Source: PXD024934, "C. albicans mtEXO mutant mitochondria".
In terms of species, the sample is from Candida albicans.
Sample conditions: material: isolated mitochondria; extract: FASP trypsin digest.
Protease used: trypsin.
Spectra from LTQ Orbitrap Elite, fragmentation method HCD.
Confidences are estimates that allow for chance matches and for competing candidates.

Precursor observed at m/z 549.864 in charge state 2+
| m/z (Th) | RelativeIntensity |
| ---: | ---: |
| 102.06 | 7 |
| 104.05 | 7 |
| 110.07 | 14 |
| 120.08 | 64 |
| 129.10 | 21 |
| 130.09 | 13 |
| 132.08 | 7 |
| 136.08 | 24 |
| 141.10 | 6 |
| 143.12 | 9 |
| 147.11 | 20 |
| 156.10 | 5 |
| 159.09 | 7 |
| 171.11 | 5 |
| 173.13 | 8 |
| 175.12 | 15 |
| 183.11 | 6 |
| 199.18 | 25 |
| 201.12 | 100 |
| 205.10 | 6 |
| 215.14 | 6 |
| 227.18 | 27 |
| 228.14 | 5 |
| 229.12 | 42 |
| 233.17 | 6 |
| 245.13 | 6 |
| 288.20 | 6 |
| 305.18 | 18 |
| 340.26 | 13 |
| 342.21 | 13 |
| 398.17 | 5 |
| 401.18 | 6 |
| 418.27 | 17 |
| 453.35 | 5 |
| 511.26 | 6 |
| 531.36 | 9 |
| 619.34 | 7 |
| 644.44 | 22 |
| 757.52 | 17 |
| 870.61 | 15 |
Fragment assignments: 147.11 (y1 +K); 305.18 (y3 +GT); 418.27 (y4 +I); 531.36 (y5 +L); 644.44 (y6 +L); 757.52 (y7 +I); 870.61 (y8 +L); 229.12 (b2 +DI); 342.21 (b3 +L); 129.10 (y1-H2O); 130.09 (y1-NH3); 201.12 (a2); 143.12 (int IG-CO); 171.11 (int IG); 199.18 (int IL-CO); 227.18 (int IL); 340.26 (int ILI); 453.35 (int ILIL)
Call: DILILLIGTK - very strong
PTMs: none | Formula: C52H95N11O14 | Calculated mass: 1097.7060 Da | Share of listed intensity explained: 63% | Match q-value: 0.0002 | From protein: Rho family GTPase (RAC1, A0A1D8PDV5) | Organism: Candida albicans | Neutral mass: 1097.713 Da | Stretches of unproven order: D1-I2, G8-T9